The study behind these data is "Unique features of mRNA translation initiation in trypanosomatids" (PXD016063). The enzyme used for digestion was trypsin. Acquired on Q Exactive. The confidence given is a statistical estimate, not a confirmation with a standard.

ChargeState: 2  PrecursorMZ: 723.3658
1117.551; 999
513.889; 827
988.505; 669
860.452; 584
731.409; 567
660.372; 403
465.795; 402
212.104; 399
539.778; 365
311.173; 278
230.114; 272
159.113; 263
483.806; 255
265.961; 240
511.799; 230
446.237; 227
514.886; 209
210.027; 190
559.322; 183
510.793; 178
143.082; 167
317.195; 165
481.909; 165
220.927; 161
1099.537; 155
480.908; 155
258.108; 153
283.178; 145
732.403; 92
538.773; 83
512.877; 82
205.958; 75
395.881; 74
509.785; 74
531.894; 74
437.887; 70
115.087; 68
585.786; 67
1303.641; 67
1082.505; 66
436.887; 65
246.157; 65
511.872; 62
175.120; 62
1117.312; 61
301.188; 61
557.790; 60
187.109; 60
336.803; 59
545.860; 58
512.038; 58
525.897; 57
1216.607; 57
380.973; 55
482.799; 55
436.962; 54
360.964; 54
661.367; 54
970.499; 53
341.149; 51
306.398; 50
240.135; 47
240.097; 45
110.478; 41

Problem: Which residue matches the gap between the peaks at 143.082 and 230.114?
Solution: Delta = 87.032; match: serine (S) (residue mass 87.032).

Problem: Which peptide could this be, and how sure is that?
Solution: AASVEQEATLEAAR (very strong)

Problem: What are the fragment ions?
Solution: y10 1117.551, y9 988.505, y8 860.452, y7 731.409, y6 660.372, b3-H2O 212.104, b4-H2O 311.173, b3 230.114, int SV-CO 159.113, y4 446.237, y5 559.322, b2 143.082, y3 317.195, y10-H2O 1099.537, int EQ 258.108, a2 115.087, y12 1303.641, y2 246.157, y1 175.120, int SV 187.109, y9-H2O 970.499, int EQ-H2O 240.097

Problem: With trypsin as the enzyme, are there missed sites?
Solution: Zero missed sites.

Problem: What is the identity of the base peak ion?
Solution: The peak at m/z 1117.551 is the ion y10, which here means the last 10 residues (EQEATLEAAR), charge 1+.

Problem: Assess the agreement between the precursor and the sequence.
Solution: The deviation from the calculated m/z of 723.3652 is +0.9 ppm.

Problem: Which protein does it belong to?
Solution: Major vault protein (Tc00.1047053507641.160, Q4DYQ9, Trypanosoma cruzi), residues 738 to 751.